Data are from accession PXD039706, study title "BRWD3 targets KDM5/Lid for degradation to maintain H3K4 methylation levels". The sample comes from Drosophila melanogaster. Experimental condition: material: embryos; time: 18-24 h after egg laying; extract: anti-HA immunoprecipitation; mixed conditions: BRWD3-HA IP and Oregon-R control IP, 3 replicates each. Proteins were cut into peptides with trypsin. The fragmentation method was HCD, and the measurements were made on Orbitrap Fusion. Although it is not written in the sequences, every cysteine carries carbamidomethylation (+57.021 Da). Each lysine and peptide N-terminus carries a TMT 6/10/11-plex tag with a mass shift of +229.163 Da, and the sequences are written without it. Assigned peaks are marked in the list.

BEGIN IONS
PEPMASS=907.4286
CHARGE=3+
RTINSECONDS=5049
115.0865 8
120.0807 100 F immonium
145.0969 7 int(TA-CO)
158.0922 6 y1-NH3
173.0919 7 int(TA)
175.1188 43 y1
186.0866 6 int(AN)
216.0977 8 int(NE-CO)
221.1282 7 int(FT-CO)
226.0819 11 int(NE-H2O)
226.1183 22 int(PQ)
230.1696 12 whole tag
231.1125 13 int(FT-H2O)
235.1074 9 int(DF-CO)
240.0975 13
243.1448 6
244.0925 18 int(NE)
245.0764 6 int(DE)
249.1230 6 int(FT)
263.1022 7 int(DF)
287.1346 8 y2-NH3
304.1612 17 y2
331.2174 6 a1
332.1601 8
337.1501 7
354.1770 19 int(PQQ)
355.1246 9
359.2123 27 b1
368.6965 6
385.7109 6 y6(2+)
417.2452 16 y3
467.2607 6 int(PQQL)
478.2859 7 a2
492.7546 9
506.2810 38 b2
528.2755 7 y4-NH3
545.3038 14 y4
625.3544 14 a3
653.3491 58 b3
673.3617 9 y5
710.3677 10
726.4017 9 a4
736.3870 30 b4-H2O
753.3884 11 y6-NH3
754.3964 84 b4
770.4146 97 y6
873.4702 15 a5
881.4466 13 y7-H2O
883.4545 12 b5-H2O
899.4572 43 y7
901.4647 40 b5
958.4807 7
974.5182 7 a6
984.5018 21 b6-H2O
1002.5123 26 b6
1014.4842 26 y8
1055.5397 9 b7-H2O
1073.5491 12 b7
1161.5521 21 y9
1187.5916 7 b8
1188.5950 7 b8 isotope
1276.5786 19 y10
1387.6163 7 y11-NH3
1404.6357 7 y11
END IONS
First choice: EFFTFTANEQDFDEPQQLER
Match probability: 0.99
Alternatives: none found
Theoretical neutral mass: 2719.2605 Da | Intensity explained: 93% | Backbone bonds with an ion: 19 of 19 | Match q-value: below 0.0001 | Protein: RE40518p (TwdlM, Q9VBE2) | Residues: 131-150 | Observed mass: 2719.264 Da